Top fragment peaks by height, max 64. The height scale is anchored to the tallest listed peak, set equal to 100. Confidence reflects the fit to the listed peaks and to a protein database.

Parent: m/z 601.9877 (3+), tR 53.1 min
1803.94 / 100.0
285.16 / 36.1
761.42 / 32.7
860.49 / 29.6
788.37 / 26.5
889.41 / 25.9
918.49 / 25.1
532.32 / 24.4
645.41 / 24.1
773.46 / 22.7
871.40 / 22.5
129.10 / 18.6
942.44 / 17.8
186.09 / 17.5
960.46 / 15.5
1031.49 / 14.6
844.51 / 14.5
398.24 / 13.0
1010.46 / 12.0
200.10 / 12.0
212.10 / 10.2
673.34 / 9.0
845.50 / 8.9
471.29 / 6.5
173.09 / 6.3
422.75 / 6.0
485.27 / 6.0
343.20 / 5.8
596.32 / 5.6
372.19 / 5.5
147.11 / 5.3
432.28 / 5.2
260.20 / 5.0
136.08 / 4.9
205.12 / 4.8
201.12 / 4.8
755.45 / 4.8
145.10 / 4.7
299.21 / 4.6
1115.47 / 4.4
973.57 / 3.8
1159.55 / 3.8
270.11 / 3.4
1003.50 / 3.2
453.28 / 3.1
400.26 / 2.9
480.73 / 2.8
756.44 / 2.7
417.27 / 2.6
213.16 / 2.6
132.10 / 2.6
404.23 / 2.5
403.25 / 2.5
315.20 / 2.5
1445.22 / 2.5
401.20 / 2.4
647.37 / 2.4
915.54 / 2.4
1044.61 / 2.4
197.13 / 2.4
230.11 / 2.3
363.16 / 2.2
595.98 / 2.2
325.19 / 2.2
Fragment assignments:
- y1-18, 129.10
- y1, 147.11
- int(QIT-18), 325.19
- int(QIT), 343.20
- int(TAAQ), 372.19
- y7^2, 422.75
- b9^2, 480.73
- y4, 532.32
- p-18^3, 595.98
- p-17^3, 596.32
- y5, 645.41
- b6, 673.34
- y6-18, 755.45
- y6-17, 756.44
- y6, 773.46
- b7, 788.37
- y7, 844.51
- b8-18, 871.40
- b8, 889.41
- y8, 915.54
- b9-18, 942.44
- b9, 960.46
- a10, 1003.50
- b10, 1031.49
- b11, 1159.55
- p, 1803.94
Ranking:
- RSWTAADTAAQITQRK - very high
Mods: none | Theoretical neutral mass: 1802.9387 Da | Share of listed intensity explained: 56% | Measured neutral mass: 1802.941 Da

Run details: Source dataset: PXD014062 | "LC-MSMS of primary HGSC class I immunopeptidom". Sampled organism(s): Homo sapiens. Conditions of this sample: material: ovarian tumor tissue; clinical group: high-grade serous ovarian carcinoma; extract: MHC class I immunoprecipitated peptides (W6/32). Which protease was used? None; the peptides were measured undigested. Acquisition instrument: Q Exactive HF.